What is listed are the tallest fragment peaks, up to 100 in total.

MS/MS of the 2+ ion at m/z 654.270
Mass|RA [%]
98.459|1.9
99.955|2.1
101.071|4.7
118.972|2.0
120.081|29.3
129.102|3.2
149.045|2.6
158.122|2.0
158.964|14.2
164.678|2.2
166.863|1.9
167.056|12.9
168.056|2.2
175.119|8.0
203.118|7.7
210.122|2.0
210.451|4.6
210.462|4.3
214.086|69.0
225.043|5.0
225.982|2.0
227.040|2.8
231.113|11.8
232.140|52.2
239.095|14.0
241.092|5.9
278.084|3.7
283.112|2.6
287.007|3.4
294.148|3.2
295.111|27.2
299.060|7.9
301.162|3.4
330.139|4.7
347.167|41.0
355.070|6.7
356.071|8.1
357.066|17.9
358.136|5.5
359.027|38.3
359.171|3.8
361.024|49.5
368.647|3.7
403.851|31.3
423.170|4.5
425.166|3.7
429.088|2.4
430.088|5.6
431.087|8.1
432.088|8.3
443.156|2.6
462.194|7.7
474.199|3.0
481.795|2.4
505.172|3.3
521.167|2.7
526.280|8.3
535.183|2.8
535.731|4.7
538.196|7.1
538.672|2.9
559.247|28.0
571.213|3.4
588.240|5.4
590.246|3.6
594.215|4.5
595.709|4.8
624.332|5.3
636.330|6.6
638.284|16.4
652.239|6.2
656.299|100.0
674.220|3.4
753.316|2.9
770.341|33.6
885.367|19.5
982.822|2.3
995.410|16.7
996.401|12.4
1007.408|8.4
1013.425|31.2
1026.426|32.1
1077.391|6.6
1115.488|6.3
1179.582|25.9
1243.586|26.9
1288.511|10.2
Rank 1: FM(+15.99)QDNPPDN(+0.98)GR
Assignment confidence: 0.99
Modifications: oxidation on M2 and deamidation on N9
Formula: C53H78N16O21S
Calculated mass: 1306.5248 Da
Share of listed intensity explained: 48%
Cleavages seen: 9 of 10
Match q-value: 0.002
Taxon: Nitrososphaera viennensis
Measured neutral mass: 1306.525 Da
Order not shown by the fragments: F1-M2
Ion assignments: 656.299: y(6) | 232.140: y(2) | 347.167: y(3) | 770.341: y(7) | 1013.425: y(9) | 120.081: imm. F | 559.247: y(5) | 295.111: b(2) | 885.367: y(8) | 995.410: y(9)-H2O | 638.284: y(6)-H2O | 996.401: y(9)-NH3 | 231.113: b(2)-CH4SO | 175.119: y(1) | 462.194: y(4) | 538.196: b(4) | 652.239: b(5) | 358.136: internal QDN | 588.240: b(5)-CH4SO | 330.139: y(3)-NH3 | 101.071: imm. Q | 423.170: b(3) | 359.171: b(3)-CH4SO | 425.166: internal PPDN(+0.98) | 505.172: internal M(+15.99)QDN | 474.199: b(4)-CH4SO | 753.316: y(7)-NH3 | 521.167: b(4)-NH3

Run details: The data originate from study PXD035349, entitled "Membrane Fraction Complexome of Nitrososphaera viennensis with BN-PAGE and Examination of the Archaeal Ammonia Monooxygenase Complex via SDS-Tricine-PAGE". Organism(s): Nitrososphaera viennensis EN76. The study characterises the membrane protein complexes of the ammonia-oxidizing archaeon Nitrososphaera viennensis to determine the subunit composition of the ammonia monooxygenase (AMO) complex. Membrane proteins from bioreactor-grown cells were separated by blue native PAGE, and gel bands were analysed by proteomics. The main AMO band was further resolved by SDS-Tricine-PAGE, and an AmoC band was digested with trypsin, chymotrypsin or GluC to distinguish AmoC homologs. The sample: strain: EN76; material: membrane fraction; medium: freshwater medium with ammonium chloride and pyruvate; setting: continuous bioreactor culture; extract: n-dodecyl-beta-D-maltoside solubilised membrane proteins, gel bands. Digestion protease: trypsin. Instrument of acquisition: Q Exactive HF. Processing: isotope clusters collapsed and converted to charge 1; other peaks left as measured.